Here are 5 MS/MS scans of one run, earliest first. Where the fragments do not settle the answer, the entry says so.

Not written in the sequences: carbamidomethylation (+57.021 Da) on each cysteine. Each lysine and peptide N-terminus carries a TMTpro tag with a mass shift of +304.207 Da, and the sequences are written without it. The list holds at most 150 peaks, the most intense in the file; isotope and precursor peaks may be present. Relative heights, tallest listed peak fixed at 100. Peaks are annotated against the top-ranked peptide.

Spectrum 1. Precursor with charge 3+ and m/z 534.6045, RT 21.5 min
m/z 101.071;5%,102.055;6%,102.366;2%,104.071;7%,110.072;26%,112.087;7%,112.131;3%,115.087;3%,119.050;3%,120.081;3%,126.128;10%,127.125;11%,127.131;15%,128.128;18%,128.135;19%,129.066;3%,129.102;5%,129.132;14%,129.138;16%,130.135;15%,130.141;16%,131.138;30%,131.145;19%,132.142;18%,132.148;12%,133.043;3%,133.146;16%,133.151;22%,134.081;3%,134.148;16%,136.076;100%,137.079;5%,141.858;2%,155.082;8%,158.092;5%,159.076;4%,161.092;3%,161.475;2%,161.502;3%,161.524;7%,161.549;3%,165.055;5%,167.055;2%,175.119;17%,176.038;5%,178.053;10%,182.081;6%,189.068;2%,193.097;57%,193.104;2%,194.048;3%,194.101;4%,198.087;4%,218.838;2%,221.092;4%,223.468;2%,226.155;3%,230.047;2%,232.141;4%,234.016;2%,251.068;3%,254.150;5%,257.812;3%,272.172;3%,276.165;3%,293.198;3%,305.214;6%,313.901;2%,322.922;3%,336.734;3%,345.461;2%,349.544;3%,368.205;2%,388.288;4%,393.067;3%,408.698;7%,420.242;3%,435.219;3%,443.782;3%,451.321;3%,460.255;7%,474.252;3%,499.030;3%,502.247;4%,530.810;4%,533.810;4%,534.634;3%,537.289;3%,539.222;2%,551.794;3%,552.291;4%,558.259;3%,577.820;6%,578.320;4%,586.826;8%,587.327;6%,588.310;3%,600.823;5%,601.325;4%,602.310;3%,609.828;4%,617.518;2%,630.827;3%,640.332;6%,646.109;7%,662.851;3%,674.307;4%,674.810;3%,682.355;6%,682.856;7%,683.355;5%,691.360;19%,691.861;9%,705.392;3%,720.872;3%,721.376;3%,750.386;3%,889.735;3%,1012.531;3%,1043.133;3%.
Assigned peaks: no assignments
Best match: no reliable match

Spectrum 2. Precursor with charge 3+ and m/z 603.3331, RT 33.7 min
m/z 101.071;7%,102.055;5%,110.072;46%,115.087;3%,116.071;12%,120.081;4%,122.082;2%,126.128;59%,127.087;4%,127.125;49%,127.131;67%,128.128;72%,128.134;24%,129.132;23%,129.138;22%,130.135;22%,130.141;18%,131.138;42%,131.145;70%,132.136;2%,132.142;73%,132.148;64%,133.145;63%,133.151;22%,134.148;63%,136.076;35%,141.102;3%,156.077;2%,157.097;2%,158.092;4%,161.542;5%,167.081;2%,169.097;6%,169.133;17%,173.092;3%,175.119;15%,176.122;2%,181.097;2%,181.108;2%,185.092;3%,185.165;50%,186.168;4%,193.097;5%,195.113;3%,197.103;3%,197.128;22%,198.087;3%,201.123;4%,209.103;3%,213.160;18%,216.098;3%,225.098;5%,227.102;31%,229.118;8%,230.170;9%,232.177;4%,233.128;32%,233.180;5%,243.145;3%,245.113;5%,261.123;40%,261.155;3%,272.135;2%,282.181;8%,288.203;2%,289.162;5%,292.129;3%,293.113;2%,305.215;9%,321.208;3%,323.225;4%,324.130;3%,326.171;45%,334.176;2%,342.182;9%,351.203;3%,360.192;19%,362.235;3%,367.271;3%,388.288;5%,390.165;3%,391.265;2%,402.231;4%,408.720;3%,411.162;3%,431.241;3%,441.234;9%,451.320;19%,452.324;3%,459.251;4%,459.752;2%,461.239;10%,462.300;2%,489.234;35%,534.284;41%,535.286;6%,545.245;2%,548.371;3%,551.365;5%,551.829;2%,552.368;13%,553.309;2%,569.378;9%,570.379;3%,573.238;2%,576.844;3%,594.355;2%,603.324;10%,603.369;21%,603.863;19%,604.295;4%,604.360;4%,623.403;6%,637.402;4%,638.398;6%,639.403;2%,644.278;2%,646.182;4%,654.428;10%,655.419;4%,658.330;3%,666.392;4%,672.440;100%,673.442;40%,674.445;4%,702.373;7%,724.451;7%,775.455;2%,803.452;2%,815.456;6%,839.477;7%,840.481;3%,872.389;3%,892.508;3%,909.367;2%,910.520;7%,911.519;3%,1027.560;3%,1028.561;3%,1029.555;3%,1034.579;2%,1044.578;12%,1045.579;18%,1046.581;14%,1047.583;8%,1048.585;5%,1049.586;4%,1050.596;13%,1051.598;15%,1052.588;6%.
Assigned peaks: no assignments
Best match: no reliable match

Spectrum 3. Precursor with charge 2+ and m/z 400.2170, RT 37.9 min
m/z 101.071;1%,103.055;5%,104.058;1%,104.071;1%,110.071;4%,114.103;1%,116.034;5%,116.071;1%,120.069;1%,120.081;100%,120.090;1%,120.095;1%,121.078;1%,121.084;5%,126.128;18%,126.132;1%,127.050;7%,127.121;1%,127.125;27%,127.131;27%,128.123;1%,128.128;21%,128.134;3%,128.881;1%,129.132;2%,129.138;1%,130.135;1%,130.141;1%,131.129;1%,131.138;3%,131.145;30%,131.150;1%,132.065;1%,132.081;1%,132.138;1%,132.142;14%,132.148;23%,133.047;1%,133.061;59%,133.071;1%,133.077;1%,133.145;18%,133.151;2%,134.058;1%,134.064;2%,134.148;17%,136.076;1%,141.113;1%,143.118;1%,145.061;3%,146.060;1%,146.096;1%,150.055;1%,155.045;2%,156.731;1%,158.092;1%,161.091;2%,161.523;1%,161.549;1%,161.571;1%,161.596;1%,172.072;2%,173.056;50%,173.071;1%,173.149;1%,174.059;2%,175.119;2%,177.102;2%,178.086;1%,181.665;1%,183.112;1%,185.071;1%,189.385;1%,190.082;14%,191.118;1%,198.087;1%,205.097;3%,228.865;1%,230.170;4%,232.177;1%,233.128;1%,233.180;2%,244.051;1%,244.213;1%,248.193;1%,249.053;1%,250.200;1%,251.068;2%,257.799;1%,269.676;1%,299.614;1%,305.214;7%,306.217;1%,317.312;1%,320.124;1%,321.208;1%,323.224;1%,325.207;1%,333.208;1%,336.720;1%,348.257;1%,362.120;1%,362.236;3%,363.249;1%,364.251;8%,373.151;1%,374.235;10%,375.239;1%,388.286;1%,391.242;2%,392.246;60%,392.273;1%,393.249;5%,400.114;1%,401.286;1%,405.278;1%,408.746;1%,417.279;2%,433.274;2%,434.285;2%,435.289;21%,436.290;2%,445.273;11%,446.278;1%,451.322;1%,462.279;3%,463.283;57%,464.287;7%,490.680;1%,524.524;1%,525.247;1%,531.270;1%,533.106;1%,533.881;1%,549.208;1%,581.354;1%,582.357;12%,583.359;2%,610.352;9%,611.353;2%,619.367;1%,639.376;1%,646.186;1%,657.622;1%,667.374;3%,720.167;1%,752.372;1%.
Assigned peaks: no assignments
Best match: none found

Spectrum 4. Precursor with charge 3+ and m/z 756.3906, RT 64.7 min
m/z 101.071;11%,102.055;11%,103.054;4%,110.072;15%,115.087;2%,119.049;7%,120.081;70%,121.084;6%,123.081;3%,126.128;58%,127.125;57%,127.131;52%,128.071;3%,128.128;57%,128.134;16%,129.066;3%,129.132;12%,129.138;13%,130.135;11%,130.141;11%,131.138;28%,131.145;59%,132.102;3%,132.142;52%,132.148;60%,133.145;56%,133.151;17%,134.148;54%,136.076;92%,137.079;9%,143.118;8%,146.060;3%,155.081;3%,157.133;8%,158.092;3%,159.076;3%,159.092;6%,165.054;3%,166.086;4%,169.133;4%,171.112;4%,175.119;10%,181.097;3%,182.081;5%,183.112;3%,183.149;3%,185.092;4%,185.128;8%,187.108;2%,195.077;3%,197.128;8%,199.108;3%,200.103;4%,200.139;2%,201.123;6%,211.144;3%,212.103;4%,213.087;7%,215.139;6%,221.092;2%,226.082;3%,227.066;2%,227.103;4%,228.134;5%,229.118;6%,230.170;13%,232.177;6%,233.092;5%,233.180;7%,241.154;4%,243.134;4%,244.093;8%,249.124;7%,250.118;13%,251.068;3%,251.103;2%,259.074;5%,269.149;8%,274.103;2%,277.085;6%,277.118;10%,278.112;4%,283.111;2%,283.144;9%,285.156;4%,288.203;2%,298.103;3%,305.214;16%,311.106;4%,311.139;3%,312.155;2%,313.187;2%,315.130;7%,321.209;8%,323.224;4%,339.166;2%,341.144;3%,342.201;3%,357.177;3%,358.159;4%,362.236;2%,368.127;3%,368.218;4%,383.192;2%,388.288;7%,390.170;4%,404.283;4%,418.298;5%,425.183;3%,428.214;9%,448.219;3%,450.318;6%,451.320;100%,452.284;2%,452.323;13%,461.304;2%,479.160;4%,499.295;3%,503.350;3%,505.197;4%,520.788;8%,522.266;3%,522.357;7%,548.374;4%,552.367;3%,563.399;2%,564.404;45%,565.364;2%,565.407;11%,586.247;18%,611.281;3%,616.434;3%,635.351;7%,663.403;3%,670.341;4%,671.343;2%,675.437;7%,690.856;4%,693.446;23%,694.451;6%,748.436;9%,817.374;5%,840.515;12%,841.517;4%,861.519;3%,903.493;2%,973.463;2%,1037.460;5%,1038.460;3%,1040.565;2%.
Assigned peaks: no assignments
Best match: unknown

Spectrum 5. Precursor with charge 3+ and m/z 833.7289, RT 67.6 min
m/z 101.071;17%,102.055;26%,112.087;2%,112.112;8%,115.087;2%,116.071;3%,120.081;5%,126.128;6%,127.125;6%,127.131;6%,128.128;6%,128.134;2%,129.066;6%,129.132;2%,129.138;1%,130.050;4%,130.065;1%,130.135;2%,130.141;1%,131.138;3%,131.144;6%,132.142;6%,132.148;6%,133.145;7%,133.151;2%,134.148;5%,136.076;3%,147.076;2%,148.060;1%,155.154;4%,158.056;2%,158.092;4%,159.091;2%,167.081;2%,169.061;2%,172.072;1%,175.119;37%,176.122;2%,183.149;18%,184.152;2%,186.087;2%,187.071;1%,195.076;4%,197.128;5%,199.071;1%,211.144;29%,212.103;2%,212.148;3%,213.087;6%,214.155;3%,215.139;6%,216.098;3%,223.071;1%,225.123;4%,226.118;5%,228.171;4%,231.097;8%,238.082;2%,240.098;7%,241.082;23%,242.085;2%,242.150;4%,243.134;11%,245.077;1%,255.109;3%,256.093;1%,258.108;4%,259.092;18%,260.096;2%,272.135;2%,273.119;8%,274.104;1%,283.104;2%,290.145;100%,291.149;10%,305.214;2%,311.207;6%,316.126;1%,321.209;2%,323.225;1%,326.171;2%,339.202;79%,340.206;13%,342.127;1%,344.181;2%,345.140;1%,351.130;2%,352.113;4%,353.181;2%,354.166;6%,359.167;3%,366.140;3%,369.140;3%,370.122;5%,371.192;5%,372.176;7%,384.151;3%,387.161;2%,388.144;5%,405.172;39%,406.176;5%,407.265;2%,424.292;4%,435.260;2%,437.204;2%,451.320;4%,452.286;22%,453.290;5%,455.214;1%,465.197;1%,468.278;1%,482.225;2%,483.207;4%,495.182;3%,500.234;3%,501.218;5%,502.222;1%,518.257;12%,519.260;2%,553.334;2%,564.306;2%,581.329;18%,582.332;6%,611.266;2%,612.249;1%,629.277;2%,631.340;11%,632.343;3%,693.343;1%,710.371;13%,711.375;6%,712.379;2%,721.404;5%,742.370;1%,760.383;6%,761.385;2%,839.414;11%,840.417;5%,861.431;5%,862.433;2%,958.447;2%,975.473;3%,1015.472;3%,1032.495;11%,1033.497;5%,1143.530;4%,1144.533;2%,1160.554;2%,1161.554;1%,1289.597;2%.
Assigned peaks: no assignments
Best match: no reliable match

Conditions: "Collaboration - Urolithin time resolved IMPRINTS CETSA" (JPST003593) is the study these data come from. Sample species: Homo sapiens. Time-resolved IMPRINTS-CETSA was used to profile changes in protein thermal stability and abundance in HEK293 cells treated with urolithin. Cells from three biological replicates treated with DMSO or urolithin for 30 min, 2 h, 6 h and 12 h were heated and multiplexed with TMT16 labels, and each multiplex was fractionated before LC-MS. Conditions of this sample: strain: HEK293; material: cells; fraction: 8. The proteins had been digested by trypsin. Fragmentation: HCD; instrument: Q Exactive.